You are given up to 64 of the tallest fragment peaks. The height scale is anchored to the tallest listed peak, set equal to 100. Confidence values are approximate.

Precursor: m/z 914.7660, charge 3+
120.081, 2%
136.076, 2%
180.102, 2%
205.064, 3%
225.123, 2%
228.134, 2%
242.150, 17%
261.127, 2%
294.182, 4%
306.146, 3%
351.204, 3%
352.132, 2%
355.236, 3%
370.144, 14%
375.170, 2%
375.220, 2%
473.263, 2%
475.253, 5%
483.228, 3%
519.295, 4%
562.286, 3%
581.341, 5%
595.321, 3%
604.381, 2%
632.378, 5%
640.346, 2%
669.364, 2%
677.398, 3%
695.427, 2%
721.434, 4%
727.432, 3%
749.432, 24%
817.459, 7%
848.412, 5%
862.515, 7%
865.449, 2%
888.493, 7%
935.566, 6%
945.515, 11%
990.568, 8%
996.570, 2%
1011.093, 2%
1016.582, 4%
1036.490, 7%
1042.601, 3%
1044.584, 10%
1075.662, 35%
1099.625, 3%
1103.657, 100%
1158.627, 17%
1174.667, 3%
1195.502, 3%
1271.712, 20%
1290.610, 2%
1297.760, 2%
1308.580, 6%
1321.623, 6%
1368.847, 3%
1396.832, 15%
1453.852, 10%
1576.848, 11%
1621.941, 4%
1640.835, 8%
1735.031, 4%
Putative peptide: TGYEVMDLDGNIIGEVTSGTQSPSSGK
Posterior probability: 90%
Other possibilities: nothing close
PTMs: none; Elemental formula: C114H184N30O46S; Monoisotopic mass: 2741.2702 Da; Precursor error: +2.2 ppm; Explained intensity: 8%; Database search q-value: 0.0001; Organism: Staphylococcus aureus; Order not fixed by the main ion series: T1-N11, G14-V16, T17-S18, G19-Q21, P23-K27
Identified fragments: 1036.490 -> y11 | 1321.623 -> y14 | 1308.580 -> b12 | 848.412 -> y9 | 475.253 -> y5 | 562.286 -> y6 | 1195.502 -> b11 | 136.076 -> Imm-Y

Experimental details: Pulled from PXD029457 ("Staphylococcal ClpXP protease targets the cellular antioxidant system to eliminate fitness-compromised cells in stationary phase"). This sample is of Staphylococcus aureus origin. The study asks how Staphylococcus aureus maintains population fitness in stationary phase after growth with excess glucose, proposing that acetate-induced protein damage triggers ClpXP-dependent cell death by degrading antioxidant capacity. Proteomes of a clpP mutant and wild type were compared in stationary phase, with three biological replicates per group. The protease here was trypsin. The mass spectrometer was Orbitrap Fusion Lumos.